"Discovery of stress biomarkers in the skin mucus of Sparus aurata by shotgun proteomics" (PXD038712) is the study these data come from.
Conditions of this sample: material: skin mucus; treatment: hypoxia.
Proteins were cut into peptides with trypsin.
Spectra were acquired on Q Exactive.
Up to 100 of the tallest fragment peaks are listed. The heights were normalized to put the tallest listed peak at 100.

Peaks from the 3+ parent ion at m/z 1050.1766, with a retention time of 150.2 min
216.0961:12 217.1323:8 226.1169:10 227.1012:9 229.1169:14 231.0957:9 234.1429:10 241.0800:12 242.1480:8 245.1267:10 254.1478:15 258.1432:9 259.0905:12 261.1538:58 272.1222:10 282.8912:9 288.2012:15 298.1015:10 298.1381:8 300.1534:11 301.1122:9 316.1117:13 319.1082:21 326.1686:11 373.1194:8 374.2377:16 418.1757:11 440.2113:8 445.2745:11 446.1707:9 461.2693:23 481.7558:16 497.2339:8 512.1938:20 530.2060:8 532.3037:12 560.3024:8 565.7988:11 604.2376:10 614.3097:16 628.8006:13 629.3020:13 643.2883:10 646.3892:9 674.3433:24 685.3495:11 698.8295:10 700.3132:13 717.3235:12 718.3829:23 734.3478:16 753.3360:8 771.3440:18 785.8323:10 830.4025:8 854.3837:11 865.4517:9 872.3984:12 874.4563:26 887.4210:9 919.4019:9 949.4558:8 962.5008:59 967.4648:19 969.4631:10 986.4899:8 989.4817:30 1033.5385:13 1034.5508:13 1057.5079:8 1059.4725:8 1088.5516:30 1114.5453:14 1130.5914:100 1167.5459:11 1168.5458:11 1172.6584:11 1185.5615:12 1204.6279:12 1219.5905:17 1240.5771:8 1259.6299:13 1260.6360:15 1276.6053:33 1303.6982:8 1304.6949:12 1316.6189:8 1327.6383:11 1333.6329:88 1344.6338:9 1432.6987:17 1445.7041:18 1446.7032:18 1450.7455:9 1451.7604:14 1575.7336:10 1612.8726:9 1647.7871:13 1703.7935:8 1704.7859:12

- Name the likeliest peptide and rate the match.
  #1 EAVDDLGATLAEAASASGAVGGM[Oxidation]VDSINDAINK, 90%

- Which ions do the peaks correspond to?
  y2 (261.1538), y9 (989.4817), y10 (1088.5516), y8 (874.4563), y6 (674.3433), b5-H2O (512.1938), b10-H2O (967.4648), b8 (771.3440), y3 (374.2377), b7 (700.3132), b9 (872.3984), b12 (1185.5615), internal ASG (216.0961), y4 (445.2745), b12-H2O M+1 (1168.5458), b3 (300.1534), b9-H2O (854.3837), b14 (1327.6383), b12-H2O (1167.5459), b6 (643.2883), internal AEA (272.1222), internal NDA (301.1122), y5 (560.3024), b8-H2O (753.3360), b5 (530.2060), internal LGA (242.1480)

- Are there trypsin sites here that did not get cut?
  It has none.